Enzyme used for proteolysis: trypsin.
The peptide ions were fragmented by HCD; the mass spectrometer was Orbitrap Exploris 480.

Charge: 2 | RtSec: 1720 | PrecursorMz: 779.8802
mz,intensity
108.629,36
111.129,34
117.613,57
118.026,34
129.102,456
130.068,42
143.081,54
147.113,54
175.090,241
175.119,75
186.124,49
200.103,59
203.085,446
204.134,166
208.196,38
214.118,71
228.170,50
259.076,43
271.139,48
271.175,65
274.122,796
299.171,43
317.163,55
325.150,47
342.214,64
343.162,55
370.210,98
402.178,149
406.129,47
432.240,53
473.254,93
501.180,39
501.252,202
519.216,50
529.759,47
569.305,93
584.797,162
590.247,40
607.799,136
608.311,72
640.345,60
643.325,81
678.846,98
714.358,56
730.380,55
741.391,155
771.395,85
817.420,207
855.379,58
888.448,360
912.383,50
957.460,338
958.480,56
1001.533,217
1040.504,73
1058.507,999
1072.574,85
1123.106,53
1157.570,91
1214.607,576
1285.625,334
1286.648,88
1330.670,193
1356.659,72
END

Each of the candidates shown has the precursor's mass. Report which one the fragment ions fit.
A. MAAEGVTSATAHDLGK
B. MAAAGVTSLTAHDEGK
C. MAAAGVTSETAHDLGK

C, that is, MAAAGVTSETAHDLGK. Matched b and y ions per candidate: 13 for A, 17 for B and 21 for C.

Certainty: 99%
Explained peaks: y1 +K at 147.11, y2 +G at 204.13, y4 +DL at 432.24, y5 +H at 569.31, y6 +A at 640.35, y7 +T at 741.39, y9 +SE at 957.46, y10 +T at 1058.51, y10(2+) at 529.76, y11 +V at 1157.57, y12 +G at 1214.61, y12(2+) at 607.80, y13 +A at 1285.63, y13(2+) at 643.33, y14 +A at 1356.66, y14(2+) at 678.85, y15(2+) +A at 714.36, b2 +MA at 203.09, b3 +A at 274.12, b5 +AG at 402.18, b6 +V at 501.25, y1-H2O at 129.10, y2-H2O at 186.12, y10-H2O at 1040.50, a2 at 175.09, a6 at 473.25, internal AA at 143.08, internal AAG at 200.10, internal AAA at 214.12, internal AAAG at 271.14, internal AAGV at 299.17